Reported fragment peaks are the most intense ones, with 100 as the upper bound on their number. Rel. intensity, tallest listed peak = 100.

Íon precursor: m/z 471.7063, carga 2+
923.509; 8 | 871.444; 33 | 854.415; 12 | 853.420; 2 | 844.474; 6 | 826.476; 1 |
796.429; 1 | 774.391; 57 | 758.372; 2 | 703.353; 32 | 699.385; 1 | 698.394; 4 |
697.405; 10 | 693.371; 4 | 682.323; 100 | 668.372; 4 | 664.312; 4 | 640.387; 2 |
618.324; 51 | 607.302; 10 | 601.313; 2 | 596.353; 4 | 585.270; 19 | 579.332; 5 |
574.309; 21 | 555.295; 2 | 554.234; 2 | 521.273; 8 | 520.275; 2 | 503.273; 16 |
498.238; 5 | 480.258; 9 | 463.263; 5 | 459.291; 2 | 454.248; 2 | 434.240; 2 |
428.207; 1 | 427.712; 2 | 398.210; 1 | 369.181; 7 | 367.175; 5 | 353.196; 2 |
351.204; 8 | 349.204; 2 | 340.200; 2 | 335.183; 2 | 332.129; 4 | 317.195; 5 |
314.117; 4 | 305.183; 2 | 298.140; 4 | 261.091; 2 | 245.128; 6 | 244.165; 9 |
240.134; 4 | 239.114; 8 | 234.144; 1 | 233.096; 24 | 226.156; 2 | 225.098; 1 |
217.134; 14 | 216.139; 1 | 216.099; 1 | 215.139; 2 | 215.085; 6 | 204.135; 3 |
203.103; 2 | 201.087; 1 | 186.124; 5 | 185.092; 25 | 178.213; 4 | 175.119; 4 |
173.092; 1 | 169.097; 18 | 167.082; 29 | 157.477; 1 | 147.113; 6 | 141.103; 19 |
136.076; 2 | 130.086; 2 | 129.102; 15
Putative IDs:
  EMPSM(+15.99)FGK, probability 99%
Elemental formula: C40H63N9O13S2
Error: -0.7 ppm
Intensity explained: 36%
Cleavages seen: 6 of 7
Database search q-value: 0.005
Precursor neutral mass: 941.398 Da
Stretches of unproven order: E1-M2
Assigned peaks: y1-H2O (129.102), y1-NH3 (130.086), y1 (147.113), y2-H2O (186.124), y2 (204.135), a2 (233.096), b2 (261.091), internal-PSM(+15.99)-H2O (314.117), internal-PSM(+15.99) (332.129), y3 (351.204), y4-CH4SO (434.240), y4 (498.238), y5-CH4SO (521.273), y5 (585.270), y6-CH4SO (618.324), y6-H2O (664.312), y6 (682.323)

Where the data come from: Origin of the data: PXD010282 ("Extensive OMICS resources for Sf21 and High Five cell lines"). The study covers Spodoptera frugiperda and Trichoplusia ni. Sample conditions: strain: High Five; material: cells; extract: tryptic peptides, high pH reversed-phase prefractionated; method: MaxQuant Andromeda peak list, HCD FTMS. Proteolysis: trypsin. The software merged each recognised isotope cluster into one peak at charge 1.